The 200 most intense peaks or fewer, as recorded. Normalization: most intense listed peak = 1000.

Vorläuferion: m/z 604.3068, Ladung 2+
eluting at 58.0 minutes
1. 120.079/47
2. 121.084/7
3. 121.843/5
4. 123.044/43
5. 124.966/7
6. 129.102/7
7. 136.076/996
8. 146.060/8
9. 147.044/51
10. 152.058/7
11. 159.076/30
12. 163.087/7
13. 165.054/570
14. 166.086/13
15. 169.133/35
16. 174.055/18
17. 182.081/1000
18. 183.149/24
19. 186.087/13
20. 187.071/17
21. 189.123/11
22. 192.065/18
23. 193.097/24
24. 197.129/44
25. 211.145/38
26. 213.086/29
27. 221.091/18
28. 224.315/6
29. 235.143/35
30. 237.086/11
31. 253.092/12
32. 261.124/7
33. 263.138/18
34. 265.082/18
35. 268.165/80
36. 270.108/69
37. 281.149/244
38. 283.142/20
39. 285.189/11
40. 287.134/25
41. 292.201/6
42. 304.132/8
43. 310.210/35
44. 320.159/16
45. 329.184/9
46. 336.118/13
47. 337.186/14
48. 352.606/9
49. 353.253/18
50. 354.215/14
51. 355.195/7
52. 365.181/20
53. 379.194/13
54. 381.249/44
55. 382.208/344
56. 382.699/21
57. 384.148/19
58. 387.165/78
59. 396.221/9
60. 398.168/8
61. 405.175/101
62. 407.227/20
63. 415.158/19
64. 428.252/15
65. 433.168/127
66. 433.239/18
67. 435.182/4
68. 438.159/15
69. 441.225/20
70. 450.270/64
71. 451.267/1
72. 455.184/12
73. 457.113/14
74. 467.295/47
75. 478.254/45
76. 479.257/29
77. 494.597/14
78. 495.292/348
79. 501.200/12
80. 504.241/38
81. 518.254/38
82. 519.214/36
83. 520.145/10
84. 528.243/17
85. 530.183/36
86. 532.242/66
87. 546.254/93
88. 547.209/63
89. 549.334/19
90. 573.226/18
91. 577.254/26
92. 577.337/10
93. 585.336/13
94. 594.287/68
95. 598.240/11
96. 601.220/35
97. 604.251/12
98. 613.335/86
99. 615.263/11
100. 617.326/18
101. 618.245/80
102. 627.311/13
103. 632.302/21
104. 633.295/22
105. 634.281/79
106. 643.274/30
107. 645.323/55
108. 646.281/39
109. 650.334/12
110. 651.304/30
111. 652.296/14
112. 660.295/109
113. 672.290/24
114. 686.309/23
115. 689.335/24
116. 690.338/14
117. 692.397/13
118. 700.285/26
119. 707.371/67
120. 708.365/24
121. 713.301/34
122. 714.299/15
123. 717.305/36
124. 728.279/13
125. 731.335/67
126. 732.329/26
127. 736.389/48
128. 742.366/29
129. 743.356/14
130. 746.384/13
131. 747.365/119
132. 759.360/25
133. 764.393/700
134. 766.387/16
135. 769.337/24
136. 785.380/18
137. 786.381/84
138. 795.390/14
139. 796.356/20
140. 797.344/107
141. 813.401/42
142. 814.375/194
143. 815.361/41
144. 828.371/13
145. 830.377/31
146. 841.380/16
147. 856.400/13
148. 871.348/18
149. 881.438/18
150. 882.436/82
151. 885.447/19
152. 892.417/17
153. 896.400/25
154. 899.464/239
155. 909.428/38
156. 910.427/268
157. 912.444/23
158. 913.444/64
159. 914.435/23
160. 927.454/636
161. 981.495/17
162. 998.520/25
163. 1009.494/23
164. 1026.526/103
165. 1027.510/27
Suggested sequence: LPVANPDGYVY
Estimated confidence: 99%
Alternative assignments: -
Modifications: none | Share of listed intensity explained: 59% | Backbone bonds with an ion: 8 of 10 | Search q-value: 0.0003 | Residues the ladder does not order: L1-P2, P6-D7
Fragment annotation:
| m/z | ion |
|---|---|
| 136.076 | Imm-Y |
| 169.133 | internal PV-28 |
| 182.081 | y1 |
| 183.149 | a2 |
| 186.087 | internal AN |
| 193.097 | internal GY-28 |
| 197.129 | internal PV |
| 211.145 | b2 |
| 213.086 | internal PD |
| 221.091 | internal GY |
| 263.138 | y2-18 |
| 268.165 | internal PVA |
| 270.108 | internal PDG |
| 281.149 | y2 |
| 283.142 | internal ANP |
| 292.201 | b3-18 |
| 310.210 | b3 |
| 320.159 | internal GYV |
| 336.118 | internal DGY |
| 353.253 | a4 |
| 381.249 | b4 |
| 382.208 | internal PVAN |
| 384.148 | internal NPDG |
| 398.168 | internal ANPD |
| 433.168 | internal PDGY |
| 467.295 | a5 |
| 479.257 | internal PVANP |
| 495.292 | b5 |
| 532.242 | internal PDGYV |
| 594.287 | internal PVANPD |
| 707.371 | b7 |
| 746.384 | b8-18 |
| 747.365 | b8-17 |
| 764.393 | b8 |
| 899.464 | a9 |
| 910.427 | b9-17 |
| 927.454 | b9 |
| 1009.494 | b10-17 |
| 1026.526 | b10 |

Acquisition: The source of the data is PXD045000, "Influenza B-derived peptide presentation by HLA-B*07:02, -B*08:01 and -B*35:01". The biological material was derived from Homo sapiens. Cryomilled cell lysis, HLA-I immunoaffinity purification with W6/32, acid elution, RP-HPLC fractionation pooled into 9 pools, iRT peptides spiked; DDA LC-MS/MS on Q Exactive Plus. Recorded for this sample: strain: C1R.B*35:01; material: B-lymphoblastoid cells; genotype: transfected with HLA-B*35:01; treatment: uninfected; extract: HLA class I peptides immunopurified with W6/32 antibody; fraction: pool 8. The peptides were not produced by a protease digestion step.